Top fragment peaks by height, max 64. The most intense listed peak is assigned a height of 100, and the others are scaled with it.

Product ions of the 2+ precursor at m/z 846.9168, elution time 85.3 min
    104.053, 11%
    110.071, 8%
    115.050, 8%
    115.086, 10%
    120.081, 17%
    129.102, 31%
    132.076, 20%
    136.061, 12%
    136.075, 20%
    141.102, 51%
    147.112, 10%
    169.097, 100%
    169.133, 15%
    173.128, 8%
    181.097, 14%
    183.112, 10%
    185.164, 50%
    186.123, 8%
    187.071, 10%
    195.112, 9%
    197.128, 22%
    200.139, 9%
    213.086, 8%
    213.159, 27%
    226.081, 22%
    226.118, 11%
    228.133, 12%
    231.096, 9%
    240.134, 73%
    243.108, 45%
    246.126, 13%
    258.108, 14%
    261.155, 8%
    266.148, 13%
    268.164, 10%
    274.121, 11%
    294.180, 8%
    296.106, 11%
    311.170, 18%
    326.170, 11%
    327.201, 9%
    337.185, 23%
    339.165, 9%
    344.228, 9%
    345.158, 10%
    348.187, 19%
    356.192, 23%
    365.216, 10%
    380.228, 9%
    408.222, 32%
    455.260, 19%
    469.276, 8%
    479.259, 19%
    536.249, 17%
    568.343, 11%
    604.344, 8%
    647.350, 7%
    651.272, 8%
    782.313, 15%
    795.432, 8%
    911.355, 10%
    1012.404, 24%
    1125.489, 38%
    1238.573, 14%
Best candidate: VINQILTEMDGMSNK - very high, 99%
PTMs: none; Formula: C70H121N19O25S2; Monoisotopic mass: 1691.8222 Da; Mass error: -1.9 ppm; Backbone bonds with an ion: 12 of 14; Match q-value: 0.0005; Protein: vesicle-fusing ATPase (Bm1994, A0A0J9XXY9); Position in protein: 606-620; Observed mass: 1691.819 Da
Fragment assignments: y1 at 147.112, y2 at 261.155, y3 at 348.187, y5 at 536.249, y6 at 651.272, y7 at 782.313, y8 at 911.355, y9 at 1012.404, y10 at 1125.489, y11 at 1238.573, b2 at 213.159, b3 at 327.201, b4 at 455.260, b5 at 568.343, y1-H2O at 129.102, a2 at 185.164, INQ internal at 356.192, INQI internal at 469.276, imm(M) at 104.053

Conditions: The sample derives from Brugia malayi. The sample: material: microfilariae; time: microfilariae; treatment: PNGase F deglycosylation in 18O water; extract: total tryptic peptides (no enrichment). Peptides were generated by digestion with trypsin. Measured on Q Exactive (HCD).